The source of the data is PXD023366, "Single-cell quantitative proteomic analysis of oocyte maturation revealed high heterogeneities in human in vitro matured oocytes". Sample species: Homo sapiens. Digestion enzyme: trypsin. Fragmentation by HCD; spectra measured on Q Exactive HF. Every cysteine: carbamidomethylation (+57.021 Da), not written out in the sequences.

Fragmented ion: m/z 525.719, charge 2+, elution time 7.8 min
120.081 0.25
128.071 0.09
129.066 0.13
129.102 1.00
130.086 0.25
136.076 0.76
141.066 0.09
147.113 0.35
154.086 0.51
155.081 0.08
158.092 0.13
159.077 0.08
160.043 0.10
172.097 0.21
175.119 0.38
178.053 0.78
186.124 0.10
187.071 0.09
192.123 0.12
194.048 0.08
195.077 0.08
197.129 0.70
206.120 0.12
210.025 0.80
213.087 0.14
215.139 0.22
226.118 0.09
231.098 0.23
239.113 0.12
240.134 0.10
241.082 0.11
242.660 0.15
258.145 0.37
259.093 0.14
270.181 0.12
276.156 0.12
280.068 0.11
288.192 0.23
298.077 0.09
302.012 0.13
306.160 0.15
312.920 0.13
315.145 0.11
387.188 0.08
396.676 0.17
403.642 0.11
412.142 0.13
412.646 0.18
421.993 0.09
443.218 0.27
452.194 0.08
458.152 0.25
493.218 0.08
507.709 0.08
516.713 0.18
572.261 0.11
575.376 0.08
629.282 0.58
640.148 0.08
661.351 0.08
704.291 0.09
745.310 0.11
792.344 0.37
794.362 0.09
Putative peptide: EEYGEHMR, probability 99%
Explained intensity: 28%
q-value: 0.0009
Protein match: Actin-like protein 8 (ACTL8, Q9H568)
Protein positions: 358-365
Taxon: Homo sapiens
Neutral mass: 1049.423 Da
Stretches of unproven order: none
What each peak is:
136.076	Imm-Y
158.092	y1-NH3
175.119	y1
231.098	a2
241.082	b2-H2O
259.093	b2
306.160	y2
315.145	y5++
396.676	y6++
443.218	y3
452.194	y7-H2O++
516.713	parent-H2O++
572.261	y4
629.282	y5
792.344	y6